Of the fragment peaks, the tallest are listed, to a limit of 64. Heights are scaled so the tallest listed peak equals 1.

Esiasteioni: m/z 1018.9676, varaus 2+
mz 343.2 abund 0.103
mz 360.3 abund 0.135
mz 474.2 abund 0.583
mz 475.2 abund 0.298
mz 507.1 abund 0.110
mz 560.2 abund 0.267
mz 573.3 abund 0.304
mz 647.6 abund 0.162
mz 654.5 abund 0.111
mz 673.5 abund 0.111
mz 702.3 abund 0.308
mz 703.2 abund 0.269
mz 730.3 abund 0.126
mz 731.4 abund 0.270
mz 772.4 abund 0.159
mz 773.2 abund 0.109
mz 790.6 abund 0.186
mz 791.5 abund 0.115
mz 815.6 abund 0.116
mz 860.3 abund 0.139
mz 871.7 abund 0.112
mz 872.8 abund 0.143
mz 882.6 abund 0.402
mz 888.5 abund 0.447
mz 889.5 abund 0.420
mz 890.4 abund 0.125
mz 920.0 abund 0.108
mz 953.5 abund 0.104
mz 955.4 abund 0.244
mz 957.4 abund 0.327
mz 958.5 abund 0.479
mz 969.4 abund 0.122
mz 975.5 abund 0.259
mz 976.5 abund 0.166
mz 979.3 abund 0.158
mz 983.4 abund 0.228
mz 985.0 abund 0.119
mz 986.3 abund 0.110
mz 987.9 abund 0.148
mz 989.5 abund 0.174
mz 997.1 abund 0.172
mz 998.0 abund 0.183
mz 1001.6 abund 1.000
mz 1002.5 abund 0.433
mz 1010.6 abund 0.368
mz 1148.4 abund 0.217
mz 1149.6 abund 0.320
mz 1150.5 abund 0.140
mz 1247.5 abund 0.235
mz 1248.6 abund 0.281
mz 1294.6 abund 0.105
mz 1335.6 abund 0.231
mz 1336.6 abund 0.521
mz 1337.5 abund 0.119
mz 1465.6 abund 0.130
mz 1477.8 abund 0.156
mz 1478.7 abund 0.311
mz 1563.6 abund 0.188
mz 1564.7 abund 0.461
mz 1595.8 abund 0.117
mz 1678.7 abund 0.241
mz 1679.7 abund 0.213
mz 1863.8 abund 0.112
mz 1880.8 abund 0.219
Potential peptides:
  [TMT6plex]-EDVEGEEMVTEAEANR (99%)
Modifications: a TMT 6/10/11-plex tag on the N-terminus
Molecular formula: C79[13C]4H134N21[15N]O35S
Calculated monoisotopic mass: 2035.9207 Da
Explained intensity: 37%
Cleavages seen: 9 of 15
From protein: Glutamate-rich protein 3 (ERICH3, Q5RHP9)
Position in protein: 1027-1042
Organism: Homo sapiens
Measured neutral mass: 2035.921 Da
Order not fixed by the main ion series: G5-E6, E7-M8, T10-E11, A12-E13, A14-R16
Peak annotations: {"343.2": "y3-NH3", "360.3": "y3", "474.2": "b2", "560.2": "y5", "573.3": "b3", "702.3": "b4", "731.4": "a5", "772.4": "y7-H2O", "790.6": "y7", "791.5": "y7 iso1", "888.5": "b6", "889.5": "y8", "890.4": "y8 iso1", "989.5": "a7", "1148.4": "b8", "1149.6": "y10", "1150.5": "y10 iso1", "1247.5": "b9", "1335.6": "y12", "1477.8": "b11", "1563.6": "y14", "1678.7": "y15", "1679.7": "y15 iso1"}

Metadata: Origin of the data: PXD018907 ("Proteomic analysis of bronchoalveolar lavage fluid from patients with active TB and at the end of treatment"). Derived from Homo sapiens. Recorded for this sample: material: bronchoalveolar lavage fluid supernatant; mixed groups: active TB pretreatment and end of treatment in one TMT set; extract: albumin and IgG depleted, C18 StageTip fractionated peptides; fraction: fraction 1. Digestion was done with trypsin. Spectra from Orbitrap Fusion Lumos, fragmentation method CID. Fragments were measured at unit resolution, so match them within 0.5 m/z.